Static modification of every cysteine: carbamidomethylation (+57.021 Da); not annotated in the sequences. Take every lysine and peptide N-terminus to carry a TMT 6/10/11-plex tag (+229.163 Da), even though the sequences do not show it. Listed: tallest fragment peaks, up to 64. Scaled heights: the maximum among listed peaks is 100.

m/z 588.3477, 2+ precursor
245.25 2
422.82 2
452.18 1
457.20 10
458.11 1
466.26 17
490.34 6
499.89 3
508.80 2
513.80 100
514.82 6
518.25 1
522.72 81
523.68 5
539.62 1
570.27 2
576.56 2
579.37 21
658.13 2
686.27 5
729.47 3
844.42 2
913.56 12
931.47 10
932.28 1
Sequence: FIPAADSLL (firm)
Modified residues: only the fixed ones
Chemical formula: C53[13C]4H91N10[15N]O15
Calculated mass: 1174.6801 Da
Precursor mass error: +0.7 ppm
Explained intensity: 21%
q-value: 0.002
Measured neutral mass: 1174.681 Da
Stretches of unproven order: F1-I2, P3-A5
Interpreted peaks: 579.37 precursor-18^2; 913.56 b7-18; 931.47 b7; 490.34 b2; 686.27 y7; 729.47 b5; 844.42 b6; 245.25 y2; 932.28 b7 13C

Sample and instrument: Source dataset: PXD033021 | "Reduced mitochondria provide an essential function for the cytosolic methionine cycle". The specimen is from Paratrimastix pyriformis. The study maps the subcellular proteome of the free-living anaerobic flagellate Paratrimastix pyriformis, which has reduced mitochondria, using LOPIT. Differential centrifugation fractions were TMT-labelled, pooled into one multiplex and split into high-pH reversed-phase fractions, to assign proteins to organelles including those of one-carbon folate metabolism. Sample details: material: cells; tmt channels: differential centrifugation subcellular fractions (LOPIT). Digestion enzyme: trypsin. MS2 spectra: CID, acquired on Orbitrap Fusion. Fragment tolerance: 0.5 m/z.